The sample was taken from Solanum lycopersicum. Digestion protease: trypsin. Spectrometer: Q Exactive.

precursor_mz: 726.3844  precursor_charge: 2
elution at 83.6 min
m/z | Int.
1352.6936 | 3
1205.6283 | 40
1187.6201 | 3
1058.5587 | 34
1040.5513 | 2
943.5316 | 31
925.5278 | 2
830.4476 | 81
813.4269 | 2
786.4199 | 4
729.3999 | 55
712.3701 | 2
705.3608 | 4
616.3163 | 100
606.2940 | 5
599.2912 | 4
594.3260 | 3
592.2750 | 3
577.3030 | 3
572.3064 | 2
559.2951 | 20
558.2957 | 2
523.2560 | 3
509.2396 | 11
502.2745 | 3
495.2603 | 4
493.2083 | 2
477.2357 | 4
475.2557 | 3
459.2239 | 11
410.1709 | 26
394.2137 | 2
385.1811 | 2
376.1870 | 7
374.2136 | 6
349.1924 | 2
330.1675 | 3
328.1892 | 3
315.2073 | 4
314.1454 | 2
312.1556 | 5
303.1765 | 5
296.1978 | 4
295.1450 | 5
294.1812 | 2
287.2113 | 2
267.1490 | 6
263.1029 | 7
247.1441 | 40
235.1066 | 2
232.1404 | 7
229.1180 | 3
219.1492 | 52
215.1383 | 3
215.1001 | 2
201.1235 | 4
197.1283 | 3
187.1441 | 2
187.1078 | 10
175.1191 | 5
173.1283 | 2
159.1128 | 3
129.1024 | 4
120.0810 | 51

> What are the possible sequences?
VFFDLTIGGQAAGR (near certain, 99%)

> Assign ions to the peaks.
mz,ion
175.1191,y1+
232.1404,y2+
303.1765,y3+
374.2136,y4+
502.2745,y5+
559.2951,y6+
616.3163,y7+
729.3999,y8+
830.4476,y9+
943.5316,y10+
1058.5587,y11+
1205.6283,y12+
1352.6936,y13+
247.1441,b2+
394.2137,b3+
509.2396,b4+
599.2912,y7-NH3+
712.3701,y8-NH3+
813.4269,y9-NH3+
925.5278,y10-H2O+
1040.5513,y11-H2O+
1187.6201,y12-H2O+
705.3608,b6-H2O+
219.1492,a2+
187.1441,int LT-CO
197.1283,int LT-H2O
201.1235,int DL-CO
215.1383,int LT
229.1180,int DL
235.1066,int FD-CO
263.1029,int FD
267.1490,int FF-CO
295.1450,int FF
312.1556,int DLT-H2O
314.1454,int GGQA
330.1675,int DLT
376.1870,int FDL
410.1709,int FFD
477.2357,int FDLT
523.2560,int FFDL
120.0810,imm. F